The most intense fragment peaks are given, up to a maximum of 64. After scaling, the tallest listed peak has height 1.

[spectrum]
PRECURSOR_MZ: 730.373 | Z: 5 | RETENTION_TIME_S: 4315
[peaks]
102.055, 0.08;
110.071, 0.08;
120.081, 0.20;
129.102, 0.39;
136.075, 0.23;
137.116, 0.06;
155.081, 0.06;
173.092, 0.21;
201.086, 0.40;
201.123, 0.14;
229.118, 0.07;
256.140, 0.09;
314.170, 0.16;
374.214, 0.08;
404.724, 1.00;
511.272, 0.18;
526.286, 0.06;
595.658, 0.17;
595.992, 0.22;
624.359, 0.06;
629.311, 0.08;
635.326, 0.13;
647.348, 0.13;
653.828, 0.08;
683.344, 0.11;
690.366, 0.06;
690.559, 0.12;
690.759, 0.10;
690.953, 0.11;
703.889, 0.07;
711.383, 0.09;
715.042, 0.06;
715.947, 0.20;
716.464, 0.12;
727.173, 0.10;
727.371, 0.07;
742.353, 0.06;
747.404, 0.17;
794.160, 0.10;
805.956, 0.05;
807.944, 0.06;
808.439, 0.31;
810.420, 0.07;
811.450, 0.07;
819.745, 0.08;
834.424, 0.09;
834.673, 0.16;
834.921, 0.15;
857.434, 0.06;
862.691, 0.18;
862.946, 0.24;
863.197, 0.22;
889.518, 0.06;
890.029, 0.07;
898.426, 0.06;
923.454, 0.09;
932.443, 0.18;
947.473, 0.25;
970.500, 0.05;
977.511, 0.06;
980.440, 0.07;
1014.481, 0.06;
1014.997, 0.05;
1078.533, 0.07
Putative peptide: AELYEKTDKLDEALEDYKSILEKDPSIHQAR (0.99)
Mods: none | Molecular formula: C160H255N41O56 | Calculated monoisotopic mass: 3646.8366 Da | Intensity explained: 55% | Bonds covered: 16 of 30 | Species: Homo sapiens | Observed mass: 3646.829 Da
Ions assigned: 404.724 y7++; 201.086 b2+; 808.439 y7+; 947.473 b24+++; 136.075 immonium Y; 595.992 y15+++ 13C; 173.092 a2+; 932.443 b16++; 511.272 y4+; 595.658 y15+++; 747.404 y13++; 314.170 b3+; 201.123 internal-SI; 647.348 y11++; 256.140 y4++; 711.383 y6+; 374.214 y3+; 819.745 y21+++; 102.055 immonium E; 653.828 b11++; 110.071 immonium H; 1078.533 b9+; 229.118 internal-LD; 703.889 y12++; 811.450 y14++; 857.434 y22+++; 624.359 y5+; 526.286 y9++

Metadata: Organism of origin: Homo sapiens. Recorded for this sample: extract: whole proteome; method: triplex SILAC (light/medium/heavy), basic reversed-phase fractionation, Q Exactive; silac mix: light lenalidomide 1 uM, medium lenalidomide 10 uM, heavy DMSO; fraction: 06. enzyme=trypsin. Fragmentation mode: HCD.